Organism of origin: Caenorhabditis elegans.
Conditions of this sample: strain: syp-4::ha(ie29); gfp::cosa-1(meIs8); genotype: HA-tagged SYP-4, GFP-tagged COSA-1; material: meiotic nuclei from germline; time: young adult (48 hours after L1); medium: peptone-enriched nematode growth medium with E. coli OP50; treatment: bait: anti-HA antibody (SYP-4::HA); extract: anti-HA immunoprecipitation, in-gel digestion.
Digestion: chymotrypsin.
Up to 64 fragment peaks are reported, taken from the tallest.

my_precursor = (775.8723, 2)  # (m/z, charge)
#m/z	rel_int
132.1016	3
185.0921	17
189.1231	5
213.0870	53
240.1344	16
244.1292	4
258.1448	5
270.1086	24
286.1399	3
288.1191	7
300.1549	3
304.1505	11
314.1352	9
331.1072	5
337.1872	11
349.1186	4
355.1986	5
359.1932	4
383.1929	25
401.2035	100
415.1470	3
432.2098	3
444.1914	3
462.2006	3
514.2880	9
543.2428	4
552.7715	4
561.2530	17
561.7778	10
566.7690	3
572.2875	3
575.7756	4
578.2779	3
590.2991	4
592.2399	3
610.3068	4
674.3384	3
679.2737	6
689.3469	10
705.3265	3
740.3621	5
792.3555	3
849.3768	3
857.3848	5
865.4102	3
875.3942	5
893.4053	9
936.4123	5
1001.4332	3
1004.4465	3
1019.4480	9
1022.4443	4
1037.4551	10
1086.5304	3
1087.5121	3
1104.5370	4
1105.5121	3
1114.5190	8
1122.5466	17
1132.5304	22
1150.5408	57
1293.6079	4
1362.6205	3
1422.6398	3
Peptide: KETSDKC[Carbamidomethyl]STLPDGL, probability 99%
Modified residues: carbamidomethylation on C7 | Calculated mass: 1549.7294 Da | Precursor error: +0.4 ppm | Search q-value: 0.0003 | Taxon: Caenorhabditis elegans | Residues the ladder does not order: none
Peak assignments:
132.1016  y1
185.0921  internal PD-CO
189.1231  y2
213.0870  internal PD
240.1344  b2-H2O
244.1292  internal DK
258.1448  b2
270.1086  internal PDG
286.1399  y3-H2O
304.1505  y3
331.1072  internal C[Carbamidomethyl]ST-H2O
349.1186  internal C[Carbamidomethyl]ST
359.1932  b3
383.1929  y4-H2O
401.2035  y4
432.2098  internal TSDK
462.2006  internal C[Carbamidomethyl]STL
514.2880  y5
543.2428  b5-H2O
561.2530  b5
566.7690  b10-H2O^2
575.7756  b10^2
689.3469  b6
849.3768  b7
936.4123  b8
1019.4480  b9-H2O
1037.4551  b9
1087.5121  y10-H2O
1105.5121  y10
1122.5466  a10
1132.5304  b10-H2O
1150.5408  b10
1293.6079  y12
1362.6205  b12
1422.6398  y13